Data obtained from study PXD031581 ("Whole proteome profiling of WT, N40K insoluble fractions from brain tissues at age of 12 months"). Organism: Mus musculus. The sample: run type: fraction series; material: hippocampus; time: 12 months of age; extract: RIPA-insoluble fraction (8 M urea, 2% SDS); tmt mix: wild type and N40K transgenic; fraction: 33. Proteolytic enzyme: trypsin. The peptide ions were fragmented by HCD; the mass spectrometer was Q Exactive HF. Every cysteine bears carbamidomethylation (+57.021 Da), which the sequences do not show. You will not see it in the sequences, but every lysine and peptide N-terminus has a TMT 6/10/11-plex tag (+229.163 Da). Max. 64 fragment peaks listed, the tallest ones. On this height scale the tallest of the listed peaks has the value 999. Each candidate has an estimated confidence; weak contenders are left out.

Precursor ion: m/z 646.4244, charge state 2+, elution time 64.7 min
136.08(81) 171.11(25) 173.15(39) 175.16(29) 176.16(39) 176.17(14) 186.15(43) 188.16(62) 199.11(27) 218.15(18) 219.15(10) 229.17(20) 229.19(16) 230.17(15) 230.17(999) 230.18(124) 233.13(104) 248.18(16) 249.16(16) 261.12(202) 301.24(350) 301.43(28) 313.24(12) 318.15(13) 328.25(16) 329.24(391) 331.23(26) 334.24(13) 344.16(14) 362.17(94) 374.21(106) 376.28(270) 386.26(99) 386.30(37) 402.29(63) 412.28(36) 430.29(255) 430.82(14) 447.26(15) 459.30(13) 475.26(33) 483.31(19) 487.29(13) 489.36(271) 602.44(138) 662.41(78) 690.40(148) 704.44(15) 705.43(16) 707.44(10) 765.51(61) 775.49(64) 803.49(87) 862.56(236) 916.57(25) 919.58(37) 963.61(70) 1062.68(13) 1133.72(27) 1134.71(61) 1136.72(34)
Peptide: VTPYILK (0.99)
Formula: C57[13C]8H108N10[15N]2O14
Monoisotopic mass: 1290.8317 Da
Matched intensity: 81%
Backbone bonds with an ion: 6 of 6
Protein: Mitochondrial import receptor subunit TOM5 homolog (Tomm5, B1AXP6)
Taxon: Mus musculus
Neutral mass: 1290.834 Da
Order taken from the database: none
Labelled peaks:
mz,ion
136.08,immonium Y
171.11,int. TP-CO
199.11,int. TP
230.17,tag ion
233.13,int. PY-CO
261.12,int. PY
301.24,a1
329.24,b1
344.16,int. TPY-H2O
362.17,int. TPY
374.21,int. PYI
376.28,y1
402.29,a2
412.28,b2-H2O
430.29,b2
475.26,int. TPYI
487.29,int. PYIL
489.36,y2
602.44,y3
662.41,a4
690.40,b4
765.51,y4
775.49,a5
803.49,b5
862.56,y5
916.57,b6
963.61,y6